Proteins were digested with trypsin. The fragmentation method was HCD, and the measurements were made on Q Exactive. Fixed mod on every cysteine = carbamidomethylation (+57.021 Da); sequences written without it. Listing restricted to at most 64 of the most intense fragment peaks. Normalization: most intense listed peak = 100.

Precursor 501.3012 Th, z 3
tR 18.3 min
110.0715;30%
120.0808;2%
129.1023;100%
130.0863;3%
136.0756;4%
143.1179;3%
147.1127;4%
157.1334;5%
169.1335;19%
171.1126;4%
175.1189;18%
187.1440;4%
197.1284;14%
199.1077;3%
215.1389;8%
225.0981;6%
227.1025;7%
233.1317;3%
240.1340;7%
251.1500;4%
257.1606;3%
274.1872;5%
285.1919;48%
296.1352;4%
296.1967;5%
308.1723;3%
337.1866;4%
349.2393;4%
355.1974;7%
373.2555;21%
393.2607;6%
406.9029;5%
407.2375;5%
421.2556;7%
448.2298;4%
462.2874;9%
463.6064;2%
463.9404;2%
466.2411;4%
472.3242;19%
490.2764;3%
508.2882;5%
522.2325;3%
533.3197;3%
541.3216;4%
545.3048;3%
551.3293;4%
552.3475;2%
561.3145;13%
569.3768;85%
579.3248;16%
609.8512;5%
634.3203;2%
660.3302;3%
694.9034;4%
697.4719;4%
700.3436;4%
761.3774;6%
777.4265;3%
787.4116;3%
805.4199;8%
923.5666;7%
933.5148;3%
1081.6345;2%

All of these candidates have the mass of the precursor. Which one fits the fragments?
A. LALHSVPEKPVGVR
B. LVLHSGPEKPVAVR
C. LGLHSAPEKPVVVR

Candidate C.

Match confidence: 0.99
Annotation: imm H at 110.0715, a2+ at 143.1179, internal PV-CO at 169.1335, b2+ at 171.1126, y1+ at 175.1189, internal PV at 197.1284, internal PE-CO at 199.1077, internal HS at 225.0981, internal PE at 227.1025, internal LH at 251.1500, y2-NH3+ at 257.1606, y2+ at 274.1872, y5++ at 285.1919, internal HSA at 296.1352, internal PVV at 296.1967, internal GLH at 308.1723, internal PEK-H2O at 337.1866, y6++ at 349.2393, internal PEK at 355.1974, y3+ at 373.2555, a4+ at 393.2607, y11+++ at 406.9029, y11+++ isotope at 407.2375, b4+ at 421.2556, y8++ at 462.2874, y13+++ at 463.6064, y13+++ isotope at 463.9404, y4+ at 472.3242, b5-H2O+ at 490.2764, b5+ at 508.2882, y10++ at 541.3216, a6+ at 551.3293, y5-NH3+ at 552.3475, b6-H2O+ at 561.3145, y5+ at 569.3768, b6+ at 579.3248, y11++ at 609.8512, y13++ at 694.9034, y6+ at 697.4719, a8+ at 777.4265, b8-H2O+ at 787.4116, b8+ at 805.4199, y8+ at 923.5666, b9+ at 933.5148, y10+ at 1081.6345